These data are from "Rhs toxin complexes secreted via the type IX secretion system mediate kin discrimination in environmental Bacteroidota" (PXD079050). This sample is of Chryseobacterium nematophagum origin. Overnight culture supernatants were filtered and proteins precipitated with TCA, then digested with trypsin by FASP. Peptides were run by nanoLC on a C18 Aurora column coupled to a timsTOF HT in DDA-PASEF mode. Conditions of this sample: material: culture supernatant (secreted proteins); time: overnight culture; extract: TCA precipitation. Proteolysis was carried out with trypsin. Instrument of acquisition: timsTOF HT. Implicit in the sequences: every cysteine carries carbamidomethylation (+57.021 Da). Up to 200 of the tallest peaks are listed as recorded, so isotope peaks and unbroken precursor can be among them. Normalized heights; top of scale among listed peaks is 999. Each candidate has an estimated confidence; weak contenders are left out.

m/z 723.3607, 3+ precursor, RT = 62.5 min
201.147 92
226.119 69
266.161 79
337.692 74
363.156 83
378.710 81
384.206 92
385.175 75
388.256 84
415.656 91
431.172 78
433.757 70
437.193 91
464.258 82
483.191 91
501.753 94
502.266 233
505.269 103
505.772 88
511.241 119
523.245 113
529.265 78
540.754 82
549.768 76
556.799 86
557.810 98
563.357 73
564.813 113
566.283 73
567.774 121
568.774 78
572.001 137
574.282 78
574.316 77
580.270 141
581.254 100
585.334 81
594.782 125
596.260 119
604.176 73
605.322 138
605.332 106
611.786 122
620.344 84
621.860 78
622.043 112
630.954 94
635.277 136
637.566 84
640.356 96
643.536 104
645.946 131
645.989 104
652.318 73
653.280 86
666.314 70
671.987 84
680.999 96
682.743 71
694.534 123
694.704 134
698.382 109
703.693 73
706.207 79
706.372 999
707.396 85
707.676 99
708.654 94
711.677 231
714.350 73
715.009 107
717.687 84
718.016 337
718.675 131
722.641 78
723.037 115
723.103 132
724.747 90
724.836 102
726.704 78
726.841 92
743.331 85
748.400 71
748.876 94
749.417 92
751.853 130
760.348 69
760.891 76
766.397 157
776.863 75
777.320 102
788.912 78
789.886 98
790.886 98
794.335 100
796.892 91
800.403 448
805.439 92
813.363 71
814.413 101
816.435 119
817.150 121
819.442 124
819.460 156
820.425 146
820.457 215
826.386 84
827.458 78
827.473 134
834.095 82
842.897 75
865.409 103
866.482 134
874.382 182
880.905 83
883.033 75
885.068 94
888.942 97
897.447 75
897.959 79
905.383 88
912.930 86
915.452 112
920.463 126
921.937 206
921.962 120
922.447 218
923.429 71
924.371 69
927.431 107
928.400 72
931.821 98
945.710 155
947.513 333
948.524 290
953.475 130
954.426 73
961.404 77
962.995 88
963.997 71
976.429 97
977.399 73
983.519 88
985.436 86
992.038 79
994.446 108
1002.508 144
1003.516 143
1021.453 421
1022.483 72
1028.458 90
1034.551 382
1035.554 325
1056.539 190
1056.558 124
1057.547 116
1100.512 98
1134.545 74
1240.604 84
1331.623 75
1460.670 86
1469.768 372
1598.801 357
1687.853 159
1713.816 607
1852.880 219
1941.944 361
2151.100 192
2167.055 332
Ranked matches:
- NIQSSTQDFLSQITTTLDR 90%
Precursor error: -7.1 ppm
Cleavages seen: 7 of 18
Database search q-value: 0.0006
Observed mass: 2167.060 Da
Fragment annotation: y10++ at 574.316 | y5 at 605.322 | y6 at 706.372 | precursor-NH3+++ at 717.687 | y13-NH3++ at 760.891 | y7 at 819.460 | b8 at 874.382 | y8 at 947.513 | y8 iso1 at 948.524 | b9 at 1021.453 | y9 at 1034.551 | y9 iso1 at 1035.554 | b10 at 1134.545 | b12-H2O at 1331.623